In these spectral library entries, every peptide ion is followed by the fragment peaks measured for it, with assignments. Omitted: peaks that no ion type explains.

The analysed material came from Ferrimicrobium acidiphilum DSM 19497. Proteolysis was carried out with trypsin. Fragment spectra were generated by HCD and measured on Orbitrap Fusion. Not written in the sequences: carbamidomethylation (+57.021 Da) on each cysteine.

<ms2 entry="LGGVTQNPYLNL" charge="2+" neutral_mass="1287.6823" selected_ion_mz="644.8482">
<masses>132.10 136.08 171.11 183.11 200.14 201.12 228.13 229.12 230.11 233.13 246.14 261.12 299.21 327.21 344.16 359.23 374.21 375.17 410.24 428.25 443.23 488.25 538.30 556.31 602.31 619.35 652.34 653.33 670.35 716.36 733.39 750.38 767.40 902.48 912.46 913.45 930.47 1025.55 1026.53 1043.56 1157.60 1158.58</masses>
<heights>20 39 9 11 23 11 75 73 14 25 86 25 43 18 14 15 26 20 12 9 27 43 15 29 28 57 19 80 100 10 15 16 40 9 13 39 68 13 22 37 9 34</heights>
<ion>"y1" "Imm-Y" "b2" "int VT-H2O" "a3" "int VT" "b3" "y2-NH3" "int TQ" "int PY-CO" "y2" "int PY" "a4" "b4" "int TQN" "y3" "int PYL" "int NPY" "b5-H2O" "b5" "int VTQN" "int NPYL" "b6-H2O" "b6" "y5-NH3" "y5" "b7-H2O" "b7-NH3" "b7" "y6-NH3" "y6" "b8-NH3" "b8" "a9" "b9-H2O" "b9-NH3" "b9" "b10-H2O" "b10-NH3" "b10" "b11" "y11-NH3"</ion>
</ms2>
Est. probability: 0.99